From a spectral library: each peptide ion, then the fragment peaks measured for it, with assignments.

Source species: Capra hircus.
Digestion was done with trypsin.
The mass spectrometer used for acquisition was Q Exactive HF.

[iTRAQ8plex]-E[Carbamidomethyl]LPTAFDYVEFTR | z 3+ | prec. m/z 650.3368
'110.071': 5
'136.076': 27 imm(Y)
'147.109': 5
'153.103': 3
'155.082': 6
'158.092': 5 y1-17
'171.113': 12 PT-28 internal
'175.118': 19 y1
'181.097': 22 PT-18 internal
'181.619': 21
'191.119': 3
'199.108': 9 PT internal
'201.125': 4 VE-28 internal
'201.183': 4
'203.184': 4
'219.192': 3
'221.195': 4
'224.140': 4
'227.426': 4
'229.118': 4 VE internal
'235.144': 4 YV-28 internal
'249.122': 4 FT internal
'251.102': 5 DY-28 internal
'252.135': 8 PTA-18 internal
'255.085': 4
'259.140': 7 y2-17
'263.103': 5 FD internal
'263.139': 4 YV internal
'270.144': 4 PTA internal
'276.167': 4 y2
'279.098': 5 DY internal
'294.180': 3
'334.139': 3 AFD internal
'361.246': 3
'370.113': 4
'378.165': 3 DYV internal
'392.185': 3
'406.210': 3 y3-17
'418.289': 9
'423.234': 12 y3
'426.166': 4 FDY internal
'451.312': 6
'463.278': 15 a1
'490.273': 7
'491.272': 100 b1
'531.375': 3
'552.277': 17 y4
'575.365': 5
'576.362': 43 a2
'604.357': 60 b2
'758.440': 5
'774.460': 7 a4
'784.448': 6 b4-18
'801.474': 3
'802.454': 4 b4
'814.409': 29 y6
'845.495': 11
'873.492': 4 b5
'929.442': 17 y7
'1076.506': 13 y8
'1135.578': 9 b7
'1147.542': 8 y9
'1248.592': 4 y10
'1258.588': 3
Certainty: 90%